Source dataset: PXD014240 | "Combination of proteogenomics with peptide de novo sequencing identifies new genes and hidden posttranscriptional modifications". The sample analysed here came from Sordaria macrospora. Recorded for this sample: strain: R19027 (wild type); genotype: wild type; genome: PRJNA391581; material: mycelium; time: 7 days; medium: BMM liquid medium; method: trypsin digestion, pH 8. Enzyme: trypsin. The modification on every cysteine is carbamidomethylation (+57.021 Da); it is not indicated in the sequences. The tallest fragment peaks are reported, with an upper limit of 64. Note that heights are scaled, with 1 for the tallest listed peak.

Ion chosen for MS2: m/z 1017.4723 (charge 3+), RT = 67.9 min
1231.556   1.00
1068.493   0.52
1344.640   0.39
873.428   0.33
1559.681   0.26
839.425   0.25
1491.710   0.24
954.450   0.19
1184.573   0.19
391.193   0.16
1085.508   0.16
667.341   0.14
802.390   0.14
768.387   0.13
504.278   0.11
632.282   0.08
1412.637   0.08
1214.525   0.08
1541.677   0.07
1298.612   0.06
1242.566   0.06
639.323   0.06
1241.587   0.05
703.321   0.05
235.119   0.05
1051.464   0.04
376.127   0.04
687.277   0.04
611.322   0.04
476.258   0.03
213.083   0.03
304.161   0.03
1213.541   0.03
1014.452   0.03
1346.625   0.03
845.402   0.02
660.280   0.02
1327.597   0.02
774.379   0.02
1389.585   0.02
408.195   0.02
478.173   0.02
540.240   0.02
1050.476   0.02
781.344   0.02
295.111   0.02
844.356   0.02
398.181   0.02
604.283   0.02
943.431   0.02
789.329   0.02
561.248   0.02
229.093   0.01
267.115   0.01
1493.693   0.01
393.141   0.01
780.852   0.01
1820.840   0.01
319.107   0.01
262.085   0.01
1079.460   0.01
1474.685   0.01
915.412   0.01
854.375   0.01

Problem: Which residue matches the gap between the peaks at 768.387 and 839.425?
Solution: gap=71.038; residue=alanine (A); residue mass=71.037

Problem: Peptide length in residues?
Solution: 27 amino acid residues.

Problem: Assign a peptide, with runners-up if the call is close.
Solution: AVAPHYYAPDVGGNM[Oxidation]FLYNDATYLSER
Conf.: almost certain

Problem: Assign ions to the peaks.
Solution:
  229.093 internal GGN
  235.119 internal PH
  262.085 internal NM[Oxidation]
  267.115 internal M[Oxidation]F-CO
  295.111 internal M[Oxidation]F
  304.161 y2
  319.107 internal GNM[Oxidation]
  376.127 internal GGNM[Oxidation]
  391.193 y3
  393.141 internal YND
  398.181 internal PHY
  408.195 internal M[Oxidation]FL
  476.258 b5
  504.278 y4
  540.240 internal PDVGGN
  561.248 internal PHYY
  632.282 internal PHYYA
  639.323 b6
  667.341 y5
  768.387 y6
  802.390 b7
  839.425 y7
  873.428 b8
  954.450 y8
  1050.476 y9-H2O
  1051.464 y9-NH3
  1068.493 y9
  1085.508 b10
  1184.573 b11
  1213.541 y10-H2O
  1214.525 y10-NH3
  1231.556 y10
  1241.587 b12
  1298.612 b13
  1344.640 y11
  1474.685 y12-NH3
  1491.710 y12
  1541.677 b15-H2O
  1559.681 b15

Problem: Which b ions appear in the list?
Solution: b5, b6, b7, b8, b10, b11, b12, b13 and b15.

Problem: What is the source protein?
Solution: ZW10 C-terminal helical domain-containing protein (SMACR_03975, A0A8S9A4C1), residues 599 to 625.

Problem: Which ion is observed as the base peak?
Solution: The peak at m/z 1231.556 is y10: the last 10 residues (YNDATYLSER), charge 1+.